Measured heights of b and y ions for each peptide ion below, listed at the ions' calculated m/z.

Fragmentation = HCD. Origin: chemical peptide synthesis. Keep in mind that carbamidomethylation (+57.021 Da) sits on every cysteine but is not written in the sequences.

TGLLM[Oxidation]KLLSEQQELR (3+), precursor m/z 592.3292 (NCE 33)
BEGIN PEAKS
159.076: 34 (b2);
175.119: 27 (y1);
272.160: 38 (b3);
288.203: 36 (y2);
337.185: 5 (y5^2);
385.245: 6 (b4);
387.233: 6 (b7^2);
417.246: 27 (y3);
532.280: 8 (b5);
545.304: 52 (y4);
622.354: 22 (y10^2);
660.375: 11 (b6);
673.363: 59 (y5);
695.872: 23 (y11^2);
744.392: 8 (b13^2);
752.414: 24 (y12^2);
773.459: 28 (b7);
802.405: 34 (y6);
808.956: 5 (y13^2);
837.466: 9 (y14^2);
886.543: 7 (b8);
889.437: 100 (y7);
973.575: 6 (b9);
1002.521: 50 (y8);
1115.605: 25 (y9);
1243.700: 12 (y10)
END PEAKS

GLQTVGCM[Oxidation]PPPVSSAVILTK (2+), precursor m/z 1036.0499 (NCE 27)
BEGIN PEAKS
147.113: 2 (y1);
171.113: 3 (b2);
248.160: 8 (y2);
299.171: 10 (b3);
361.245: 16 (y3);
400.219: 15 (b4);
474.329: 11 (y4);
499.287: 10 (b5);
556.309: 3 (b6);
573.397: 2 (y5);
604.866: 8 (y12^2);
644.434: 2 (y6);
678.384: 3 (y13^2);
716.340: 4 (b7);
731.466: 3 (y7);
758.399: 2 (y14^2);
786.910: 1 (y15^2);
818.498: 8 (y8);
836.444: 4 (y16^2);
863.375: 17 (b8);
886.968: 4 (y17^2);
950.997: 2 (y18^2);
960.428: 1 (b9);
1014.619: 4 (y10);
1111.672: 14 (y11);
1208.725: 100 (y12);
1253.602: 2 (b12);
1355.760: 9 (y13);
1515.791: 5 (y14);
1572.812: 26 (y15);
1597.771: 1 (b16);
1671.881: 2 (y16);
1772.928: 1 (y17)
END PEAKS

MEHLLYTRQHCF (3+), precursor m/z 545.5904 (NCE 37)
BEGIN PEAKS
166.086: 28 (y1);
261.090: 17 (b2);
326.117: 70 (y2);
398.149: 100 (b3);
424.695: 2 (y6^2);
463.176: 18 (y3);
506.227: 17 (y7^2);
511.233: 12 (b4);
522.768: 15 (b8^2);
562.769: 21 (y8^2);
586.798: 6 (b9^2);
619.311: 17 (y9^2);
624.317: 15 (b5);
655.327: 9 (b10^2);
687.840: 9 (y10^2);
747.336: 12 (y5);
752.362: 3 (y11^2);
787.381: 2 (b6);
848.383: 35 (y6);
1011.447: 64 (y7);
1044.530: 10 (b8);
1124.531: 71 (y8);
1172.588: 7 (b9);
1237.615: 31 (y9)
END PEAKS

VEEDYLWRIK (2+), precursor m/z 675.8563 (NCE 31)
BEGIN PEAKS
147.113: 12 (y1);
229.118: 90 (b2);
260.197: 11 (y2);
358.161: 12 (b3);
416.298: 32 (y3);
439.766: 12 (y6^2);
473.188: 18 (b4);
497.279: 7 (y7^2);
546.261: 5 (b8^2);
561.801: 35 (y8^2);
602.377: 75 (y4);
626.322: 45 (y9^2);
636.251: 7 (b5);
715.461: 65 (y5);
749.335: 2 (b6);
878.525: 69 (y6);
993.552: 60 (y7);
1091.516: 14 (b8);
1122.594: 100 (y8);
1204.600: 4 (b9);
1251.637: 28 (y9)
END PEAKS

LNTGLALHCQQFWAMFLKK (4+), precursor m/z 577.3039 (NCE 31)
BEGIN PEAKS
147.113: 32 (y1);
228.134: 61 (b2);
275.208: 32 (y2);
329.182: 11 (b3);
333.704: 6 (y5^2);
369.223: 9 (y6^2);
388.292: 25 (y3);
400.220: 14 (y9^3);
462.262: 11 (y7^2);
496.249: 3 (y11^3);
535.360: 42 (y4);
535.796: 3 (y8^2);
554.782: 13 (b10^2);
603.309: 10 (y14^3);
618.811: 4 (b11^2);
641.004: 6 (y15^3);
660.011: 10 (y16^3);
692.346: 4 (b12^2);
693.694: 12 (y17^3);
731.708: 4 (y18^3);
737.438: 100 (y6);
743.870: 4 (y11^2);
812.400: 30 (y12^2);
868.942: 15 (y13^2);
904.460: 33 (y14^2);
923.517: 69 (y7);
961.002: 10 (y15^2);
989.513: 22 (y16^2);
1070.586: 23 (y8);
1108.557: 13 (b10)
END PEAKS

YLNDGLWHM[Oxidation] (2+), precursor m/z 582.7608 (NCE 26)
BEGIN PEAKS
166.053: 7 (y1);
277.155: 38 (b2);
303.112: 14 (y2);
391.198: 7 (b3);
444.687: 4 (y7^2);
489.191: 17 (y3);
500.238: 1 (b8^2);
501.229: 6 (y8^2);
506.225: 6 (b4);
563.246: 1 (b5);
602.276: 4 (y4);
659.297: 23 (y5);
676.330: 1 (b6);
774.324: 19 (y6);
862.409: 1 (b7);
888.367: 100 (y7);
999.468: 2 (b8);
1001.451: 12 (y8)
END PEAKS

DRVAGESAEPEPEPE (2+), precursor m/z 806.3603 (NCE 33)
BEGIN PEAKS
148.060: 2 (y1);
245.113: 100 (y2);
272.135: 1 (b2);
371.204: 1 (b3);
374.156: 1 (y3);
442.241: 1 (b4);
458.212: 1 (b9^2);
471.209: 10 (y4);
499.262: 1 (b5);
506.738: 1 (b10^2);
571.260: 1 (b11^2);
619.786: 1 (b12^2);
628.305: 3 (b6);
697.304: 3 (y6);
715.337: 1 (b7);
786.374: 3 (b8);
915.417: 21 (b9);
1012.469: 1 (b10);
1141.512: 23 (b11);
1238.565: 1 (b12);
1367.607: 19 (b13)
END PEAKS

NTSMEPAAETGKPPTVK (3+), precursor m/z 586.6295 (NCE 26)
BEGIN PEAKS
147.113: 3 (y1);
216.098: 31 (b2);
246.181: 1 (y2);
303.130: 3 (b3);
363.729: 1 (y7^2);
414.253: 3 (y8^2);
434.170: 1 (b4);
444.282: 1 (y4);
478.774: 1 (y9^2);
514.293: 3 (y10^2);
541.334: 13 (y5);
549.811: 3 (y11^2);
563.213: 1 (b5);
598.338: 100 (y12^2);
662.859: 25 (y13^2);
669.429: 1 (y6);
726.451: 6 (y7);
728.379: 32 (y14^2);
771.895: 72 (y15^2);
822.419: 3 (y16^2);
827.499: 5 (y8);
956.541: 5 (y9);
1027.578: 4 (y10);
1098.615: 1 (y11);
1195.668: 6 (y12);
1324.711: 1 (y13)
END PEAKS

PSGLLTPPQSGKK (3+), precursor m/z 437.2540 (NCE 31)
BEGIN PEAKS
147.113: 21 (y1);
185.092: 13 (b2);
242.114: 13 (b3);
322.690: 13 (y6^2);
355.198: 44 (b4);
371.216: 100 (y7^2);
419.261: 14 (y4);
468.282: 37 (b5);
547.320: 8 (y5);
569.329: 20 (b6);
644.373: 95 (y6);
741.425: 67 (y7);
842.473: 7 (y8)
END PEAKS

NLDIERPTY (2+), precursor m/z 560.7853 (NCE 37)
BEGIN PEAKS
182.081: 32 (y1);
228.134: 24 (b2);
283.129: 6 (y2);
343.161: 10 (b3);
380.182: 22 (y3);
536.283: 18 (y4);
665.325: 36 (y5);
741.389: 1 (b6);
778.409: 51 (y6);
893.436: 100 (y7);
1006.520: 3 (y8)
END PEAKS

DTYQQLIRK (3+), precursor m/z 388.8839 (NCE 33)
BEGIN PEAKS
147.113: 56 (y1);
208.653: 3 (y3^2);
217.082: 26 (b2);
265.195: 6 (y4^2);
303.214: 47 (y2);
329.224: 4 (y5^2);
416.298: 63 (y3);
474.785: 20 (y7^2);
529.382: 61 (y4);
657.441: 100 (y5);
785.499: 25 (y6)
END PEAKS

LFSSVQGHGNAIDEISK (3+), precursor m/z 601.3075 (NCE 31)
BEGIN PEAKS
147.113: 9 (y1);
234.145: 20 (y2);
261.160: 25 (b2);
347.229: 6 (y3);
348.192: 3 (b3);
457.230: 2 (b9^2);
476.271: 9 (y4);
542.275: 6 (y10^2);
570.786: 6 (y11^2);
591.298: 6 (y5);
634.815: 11 (y12^2);
684.349: 11 (y13^2);
704.383: 3 (y6);
727.865: 14 (y14^2);
771.381: 100 (y15^2);
775.420: 3 (y7);
828.405: 2 (b16^2);
844.916: 21 (y16^2);
889.463: 3 (y8);
946.484: 10 (y9);
1083.543: 4 (y10);
1140.564: 9 (y11);
1455.686: 1 (b14)
END PEAKS

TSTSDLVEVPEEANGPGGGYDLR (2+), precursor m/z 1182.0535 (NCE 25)
BEGIN PEAKS
175.119: 1 (y1);
288.203: 4 (y2);
492.194: 3 (b5);
605.278: 6 (b6);
623.315: 1 (y5);
680.336: 1 (y6);
704.346: 8 (b7);
716.329: 1 (y14^2);
833.389: 16 (b8);
834.410: 4 (y8);
891.432: 6 (y9);
932.457: 21 (b9);
1005.475: 5 (y10);
1076.512: 5 (y11);
1205.555: 2 (y12);
1431.650: 100 (y14);
1530.718: 13 (y15);
1659.761: 16 (y16);
1758.829: 5 (y17)
END PEAKS